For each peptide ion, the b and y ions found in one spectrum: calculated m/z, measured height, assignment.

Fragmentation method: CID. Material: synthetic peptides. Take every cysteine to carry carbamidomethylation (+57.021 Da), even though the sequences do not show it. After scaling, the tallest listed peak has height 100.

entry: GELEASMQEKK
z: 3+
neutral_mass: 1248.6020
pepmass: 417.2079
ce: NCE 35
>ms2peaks
138.108(1) (y2++)
147.113(1) (y1+)
187.071(10) (b2+)
266.658(1) (y4++)
275.208(1) (y2+)
300.155(2) (b3+)
332.178(1) (y5++)
375.694(1) (y6++)
411.213(19) (y7++)
429.198(1) (b4+)
475.734(17) (y8++)
500.235(1) (b5+)
532.276(100) (y9++)
532.309(100) (y4+)
552.255(1) (b10++)
587.267(1) (b6+)
596.798(1) (y10++)
663.349(1) (y5+)
750.381(1) (y6+)
821.419(1) (y7+)
846.366(1) (b8+)
975.409(1) (b9+)

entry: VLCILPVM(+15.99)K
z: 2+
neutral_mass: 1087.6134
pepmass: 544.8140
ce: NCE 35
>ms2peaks
213.160(8) (b2+)
294.148(2) (y2+)
302.180(1) (y5++)
373.190(26) (b3+)
393.217(2) (y3+)
438.738(90) (y7++)
486.274(20) (b4+)
490.269(100) (y4+)
495.280(8) (y8++)
599.359(64) (b5+)
603.353(33) (y5+)
696.411(1) (b6+)
716.438(34) (y6+)
795.480(3) (b7+)
876.468(34) (y7+)
942.515(6) (b8+)
989.552(1) (y8+)

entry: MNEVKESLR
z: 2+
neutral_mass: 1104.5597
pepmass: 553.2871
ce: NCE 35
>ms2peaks
175.119(7) (y1+)
246.091(26) (b2+)
252.642(1) (y4++)
288.203(4) (y2+)
366.173(4) (b6++)
366.224(4) (y6++)
375.133(87) (b3+)
375.235(87) (y3+)
409.689(1) (b7++)
430.745(12) (y7++)
474.202(21) (b4+)
487.767(51) (y8++)
504.278(71) (y4+)
602.297(2) (b5+)
632.373(100) (y5+)
731.339(90) (b6+)
731.441(90) (y6+)
818.371(3) (b7+)
860.484(39) (y7+)
931.455(6) (b8+)
974.527(16) (y8+)

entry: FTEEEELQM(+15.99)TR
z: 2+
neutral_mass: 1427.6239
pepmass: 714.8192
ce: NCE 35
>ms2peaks
249.123(8) (b2+)
276.167(20) (y2+)
332.676(2) (y5++)
378.166(5) (b3+)
397.197(1) (y6++)
423.202(54) (y3+)
461.719(1) (y7++)
507.209(16) (b4+)
551.261(100) (y4+)
636.251(17) (b5+)
641.285(6) (y10++)
664.345(64) (y5+)
765.294(23) (b6+)
793.387(61) (y6+)
878.378(38) (b7+)
922.430(52) (y7+)
1006.436(29) (b8+)
1051.472(35) (y8+)
1153.472(19) (b9+)
1180.515(26) (y9+)
1254.519(12) (b10+)
1281.563(1) (y10+)

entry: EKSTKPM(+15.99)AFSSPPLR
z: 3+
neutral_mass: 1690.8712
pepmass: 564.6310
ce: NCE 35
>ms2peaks
173.092(1) (b3++)
175.119(1) (y1+)
193.132(1) (y3++)
223.616(1) (b4++)
241.658(7) (y4++)
258.145(2) (b2+)
285.174(2) (y5++)
287.663(1) (b5++)
288.203(1) (y2+)
336.190(1) (b6++)
345.177(1) (b3+)
385.256(5) (y3+)
402.224(1) (y7++)
409.707(1) (b7++)
445.226(1) (b8++)
446.225(1) (b4+)
482.309(28) (y4+)
511.260(5) (y9++)
562.276(1) (b10++)
569.341(13) (y5+)
574.320(2) (b5+)
605.792(1) (b11++)
623.834(8) (y11++)
654.319(1) (b12++)
656.373(32) (y6+)
671.372(1) (b6+)
674.358(14) (y12++)
717.874(100) (y13++)
759.387(2) (b14++)
781.922(2) (y14++)
803.441(6) (y7+)
818.408(1) (b7+)
874.478(3) (y8+)
889.445(1) (b8+)
1021.514(1) (y9+)
1036.513(1) (b9+)
1118.566(1) (y10+)
1210.577(1) (b11+)
1307.630(1) (b12+)

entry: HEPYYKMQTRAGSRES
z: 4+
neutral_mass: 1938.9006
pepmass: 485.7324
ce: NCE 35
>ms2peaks
196.100(1) (y3++)
235.092(1) (y2+)
264.116(1) (b4++)
267.109(47) (b2+)
268.127(7) (y5++)
273.466(1) (b6+++)
288.483(1) (y8+++)
317.146(1) (b7+++)
331.169(1) (y9+++)
359.832(1) (b8+++)
364.162(2) (b3+)
374.849(16) (y10+++)
381.696(4) (y7++)
391.194(4) (y3+)
409.695(2) (b6++)
417.547(16) (y11+++)
432.220(29) (y8++)
445.549(13) (b10+++)
469.228(8) (b11+++)
471.902(10) (y12+++)
475.215(5) (b7++)
478.226(5) (y4+)
488.235(4) (b12+++)
517.245(3) (b13+++)
526.256(10) (y13+++)
527.225(38) (b4+)
535.247(8) (y5+)
539.245(4) (b8++)
569.279(2) (b14+++)
589.769(10) (b9++)
601.621(11) (y15+++)
606.284(11) (y6+)
612.293(3) (b15+++)
625.817(100) (y11++)
667.819(3) (b10++)
690.288(35) (b5+)
703.338(1) (b11++)
707.349(77) (y12++)
762.385(2) (y7+)
775.364(1) (b13++)
788.880(19) (y13++)
818.383(7) (b6+)
837.407(1) (y14++)
853.415(1) (b14++)
917.936(1) (b15++)

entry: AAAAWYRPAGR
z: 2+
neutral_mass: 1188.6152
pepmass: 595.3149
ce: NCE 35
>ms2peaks
175.119(6) (y1+)
214.119(26) (b3+)
232.140(3) (y2+)
278.669(3) (y5++)
285.156(16) (b4+)
303.178(4) (y3+)
360.201(6) (y6++)
400.230(100) (y4+)
453.241(18) (y7++)
471.235(18) (b5+)
479.748(3) (b9++)
488.759(23) (y8++)
508.259(2) (b10++)
524.278(24) (y9++)
556.331(13) (y5+)
559.796(12) (y10++)
634.298(10) (b6+)
719.395(14) (y6+)
790.399(58) (b7+)
887.452(2) (b8+)
905.474(9) (y7+)
958.489(6) (b9+)
976.511(4) (y8+)
1015.511(35) (b10+)
1047.548(2) (y9+)
1118.585(1) (y10+)

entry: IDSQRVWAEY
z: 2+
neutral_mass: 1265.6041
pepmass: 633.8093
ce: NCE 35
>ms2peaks
182.081(3) (y1+)
229.118(3) (b2+)
300.659(1) (b5++)
311.124(8) (y2+)
316.150(1) (b3+)
350.193(1) (b6++)
382.161(13) (y3+)
412.208(1) (y6++)
443.233(4) (b7++)
444.209(1) (b4+)
476.238(1) (y7++)
478.751(8) (b8++)
543.272(100) (b9++)
568.240(21) (y4+)
577.267(1) (y9++)
600.310(9) (b5+)
667.309(4) (y5+)
699.378(32) (b6+)
823.410(3) (y6+)
885.458(52) (b7+)
951.468(1) (y7+)
956.495(39) (b8+)
1038.500(8) (y8+)
1085.537(17) (b9+)
1153.527(2) (y9+)

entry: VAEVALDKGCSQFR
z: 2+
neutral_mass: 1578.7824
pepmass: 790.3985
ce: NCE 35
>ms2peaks
300.155(28) (b3+)
322.187(2) (y2+)
399.224(10) (b4+)
442.248(10) (b9++)
450.246(3) (y3+)
470.261(7) (b5+)
522.263(1) (b10++)
537.278(10) (y4+)
555.772(13) (y9++)
583.345(13) (b6+)
591.290(16) (y10++)
640.824(21) (y11++)
697.309(14) (y5+)
698.372(20) (b7+)
703.343(2) (b13++)
705.346(28) (y12++)
740.864(12) (y13++)
754.330(100) (y6+)
826.467(5) (b8+)
882.425(74) (y7+)
883.488(25) (b9+)
997.452(69) (y8+)
1043.519(4) (b10+)
1110.536(47) (y9+)
1130.551(4) (b11+)
1181.573(42) (y10+)
1258.610(1) (b12+)
1280.642(4) (y11+)
1405.678(4) (b13+)
1409.684(1) (y12+)

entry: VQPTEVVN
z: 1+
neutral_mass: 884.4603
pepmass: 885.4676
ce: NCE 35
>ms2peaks
325.187(1) (b3+)
426.235(2) (b4+)
460.240(1) (y4+)
555.277(12) (b5+)
561.288(1) (y5+)
654.346(66) (b6+)
658.341(93) (y6+)
753.414(100) (b7+)
786.399(1) (y7+)

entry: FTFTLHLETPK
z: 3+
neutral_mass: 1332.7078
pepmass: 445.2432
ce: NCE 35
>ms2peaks
147.113(1) (y1+)
173.110(1) (y3++)
244.166(3) (y2+)
249.123(16) (b2+)
294.174(1) (y5++)
345.213(2) (y3+)
362.703(6) (y6++)
374.195(1) (b6++)
396.192(1) (b3+)
419.245(6) (y7++)
430.737(1) (b7++)
469.769(36) (y8++)
474.256(2) (y4+)
495.258(1) (b8++)
497.239(1) (b4+)
543.303(100) (y9++)
587.340(3) (y5+)
593.827(32) (y10++)
594.308(19) (b10++)
610.324(1) (b5+)
724.399(2) (y6+)
747.382(1) (b6+)
837.483(1) (y7+)
938.531(1) (y8+)
989.509(1) (b8+)

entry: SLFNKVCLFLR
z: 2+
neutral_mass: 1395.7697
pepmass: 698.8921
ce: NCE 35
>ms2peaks
201.123(2) (b2+)
288.203(5) (y2+)
345.203(1) (b6++)
348.192(5) (b3+)
404.231(1) (y6++)
425.218(1) (b7++)
435.271(15) (y3+)
462.235(5) (b4+)
468.278(5) (y7++)
525.300(22) (y8++)
548.355(14) (y4+)
555.294(3) (b9++)
590.330(25) (b5+)
598.834(85) (y9++)
611.836(1) (b10++)
655.376(10) (y10++)
689.398(37) (b6+)
708.386(68) (y5+)
807.455(100) (y6+)
849.429(4) (b7+)
935.549(26) (y7+)
962.513(6) (b8+)
1049.592(25) (y8+)
1109.581(4) (b9+)
1196.661(11) (y9+)
1222.665(7) (b10+)
1309.745(1) (y10+)